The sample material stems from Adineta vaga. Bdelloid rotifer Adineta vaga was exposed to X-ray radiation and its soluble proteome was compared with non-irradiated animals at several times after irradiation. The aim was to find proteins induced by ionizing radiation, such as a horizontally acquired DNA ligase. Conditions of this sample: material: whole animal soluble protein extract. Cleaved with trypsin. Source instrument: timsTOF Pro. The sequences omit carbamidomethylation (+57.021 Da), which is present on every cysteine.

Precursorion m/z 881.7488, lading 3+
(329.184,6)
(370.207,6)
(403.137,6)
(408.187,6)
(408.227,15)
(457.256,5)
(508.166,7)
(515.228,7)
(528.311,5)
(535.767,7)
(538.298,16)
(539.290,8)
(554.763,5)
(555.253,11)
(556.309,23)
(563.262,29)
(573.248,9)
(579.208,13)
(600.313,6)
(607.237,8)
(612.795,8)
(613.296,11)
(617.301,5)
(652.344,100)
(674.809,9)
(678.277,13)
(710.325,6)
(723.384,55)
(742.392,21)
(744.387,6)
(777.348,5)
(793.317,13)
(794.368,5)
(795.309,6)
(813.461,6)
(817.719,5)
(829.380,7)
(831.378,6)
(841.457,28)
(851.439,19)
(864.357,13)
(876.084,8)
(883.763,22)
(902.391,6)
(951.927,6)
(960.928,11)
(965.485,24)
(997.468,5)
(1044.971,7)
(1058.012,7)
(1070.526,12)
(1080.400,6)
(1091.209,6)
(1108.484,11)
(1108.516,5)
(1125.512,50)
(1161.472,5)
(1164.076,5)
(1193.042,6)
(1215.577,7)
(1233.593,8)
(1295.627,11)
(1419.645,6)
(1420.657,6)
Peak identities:
ion	m/z
y4	408.227
y6 +PF	652.344
y7 +A	723.384
y8 +Q	851.439
y9 +N	965.485
y10 +C	1125.512
y10++	563.262
y11++ +V	612.795
y12 +A	1295.627
b4	370.207
b6 +SV	556.309
b7 +W	742.392
b8 +V	841.457
b10 +ND	1070.526
b11 +Y	1233.593
b13 +DA	1419.645
y10-NH3	1108.484
y22-NH3++	1193.042
b6-H2O	538.298
b11-H2O	1215.577
a6	528.311
a8	813.461
int CNQ	403.137
int NDYD	508.166
int WVND	515.228
y11++ iso1	613.296
b13 iso1	1420.657
Top candidate: LQAGSVWVNDYDAVCNQAPFGGFK (prob. 0.99)
Modified residues: only the fixed ones
Elemental formula: C119H171N31O36S
Theoretical neutral mass: 2642.2224 Da
Precursor mass error: +0.8 ppm
Explained intensity: 64%